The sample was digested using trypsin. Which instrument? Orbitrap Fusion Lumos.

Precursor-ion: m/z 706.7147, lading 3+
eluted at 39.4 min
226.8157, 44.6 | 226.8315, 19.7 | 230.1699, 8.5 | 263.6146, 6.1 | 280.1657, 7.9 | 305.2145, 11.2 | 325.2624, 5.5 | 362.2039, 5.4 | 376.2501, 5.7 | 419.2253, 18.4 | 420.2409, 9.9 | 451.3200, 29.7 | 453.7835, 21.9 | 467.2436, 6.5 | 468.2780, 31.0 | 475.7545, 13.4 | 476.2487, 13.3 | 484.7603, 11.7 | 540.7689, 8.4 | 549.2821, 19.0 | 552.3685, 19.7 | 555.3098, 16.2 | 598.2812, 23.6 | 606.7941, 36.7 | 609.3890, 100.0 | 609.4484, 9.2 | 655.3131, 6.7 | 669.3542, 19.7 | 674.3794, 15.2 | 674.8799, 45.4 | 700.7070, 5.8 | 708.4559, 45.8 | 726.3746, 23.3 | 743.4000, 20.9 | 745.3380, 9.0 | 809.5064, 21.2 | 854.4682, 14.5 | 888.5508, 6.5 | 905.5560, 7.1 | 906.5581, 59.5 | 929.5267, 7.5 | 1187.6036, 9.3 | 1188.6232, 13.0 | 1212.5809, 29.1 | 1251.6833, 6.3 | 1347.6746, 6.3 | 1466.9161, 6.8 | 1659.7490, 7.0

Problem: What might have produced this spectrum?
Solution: YSNGK[+304.2071]NEDPTVGTK[+304.2071], 99%

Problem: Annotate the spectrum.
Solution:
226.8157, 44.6 [unknown] | 226.8315, 19.7 [unknown] | 230.1699, 8.5 [unknown] | 263.6146, 6.1 [unknown] | 280.1657, 7.9 [unknown] | 305.2145, 11.2 [tag ion] | 325.2624, 5.5 [unknown] | 362.2039, 5.4 [unknown] | 376.2501, 5.7 [unknown] | 419.2253, 18.4 [b5-NH3^2] | 420.2409, 9.9 [unknown] | 451.3200, 29.7 [y1] | 453.7835, 21.9 [y6^2] | 467.2436, 6.5 [unknown] | 468.2780, 31.0 [unknown] | 475.7545, 13.4 [b6-H2O^2] | 476.2487, 13.3 [b6-NH3^2] | 484.7603, 11.7 [b6^2] | 540.7689, 8.4 [b7-NH3^2] | 549.2821, 19.0 [b7^2] | 552.3685, 19.7 [y2] | 555.3098, 16.2 [unknown] | 598.2812, 23.6 [b8-NH3^2] | 606.7941, 36.7 [b8^2] | 609.3890, 100.0 [y3] | 609.4484, 9.2 [unknown] | 655.3131, 6.7 [unknown] | 669.3542, 19.7 [unknown] | 674.3794, 15.2 [unknown] | 674.8799, 45.4 [unknown] | 700.7070, 5.8 [prec-H2O^3] | 708.4559, 45.8 [y4] | 726.3746, 23.3 [unknown] | 743.4000, 20.9 [unknown] | 745.3380, 9.0 [unknown] | 809.5064, 21.2 [y5] | 854.4682, 14.5 [b5] | 888.5508, 6.5 [y6-H2O] | 905.5560, 7.1 [unknown] | 906.5581, 59.5 [y6] | 929.5267, 7.5 [unknown] | 1187.6036, 9.3 [unknown] | 1188.6232, 13.0 [unknown] | 1212.5809, 29.1 [b8] | 1251.6833, 6.3 [unknown] | 1347.6746, 6.3 [unknown] | 1466.9161, 6.8 [unknown] | 1659.7490, 7.0 [unknown]

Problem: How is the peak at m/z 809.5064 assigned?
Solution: That peak, m/z 809.5064, is y5: the last 5 residues (TVGTK), charge 1+.

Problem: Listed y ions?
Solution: y1, y2, y3, y4, y5 and y6.